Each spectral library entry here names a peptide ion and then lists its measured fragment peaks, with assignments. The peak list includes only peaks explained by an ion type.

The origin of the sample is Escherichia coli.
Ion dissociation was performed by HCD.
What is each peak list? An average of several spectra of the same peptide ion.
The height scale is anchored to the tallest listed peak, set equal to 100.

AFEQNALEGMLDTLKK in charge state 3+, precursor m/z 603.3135
129.102 35 y1-H2O
147.113 17 y1
191.118 100 a2
219.113 31 b2
275.207 15 y2
299.172 12 NAL internal
489.339 17 y4
590.257 10 b5
717.451 21 y6
722.384 10 y13-NH3++
905.513 48 y8
1016.543 10 y9-H2O
1034.554 40 y9
1147.639 19 y10
ID confidence: firm

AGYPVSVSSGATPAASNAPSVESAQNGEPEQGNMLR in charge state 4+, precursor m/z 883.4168
288.203 5 y2
292.129 6 b3
301.114 4 NGE internal
355.161 3 PEQ internal
389.181 3 b4
413.203 10 PSVE internal
419.243 3 y3
460.255 5 a5
472.734 10 y8++
488.250 7 b5
575.281 3 b6
590.310 14 y5
656.340 5 b7-H2O
674.351 7 b7
718.366 15 y6
847.408 6 y7
927.436 3 y8-NH3
944.461 100 y8
976.471 4 b11
1059.509 6 b12-H2O
1073.502 5 y9
1077.521 9 b12
1130.526 15 y10
1244.566 11 y11
1372.624 5 y12
1530.692 3 y14
ID confidence: firm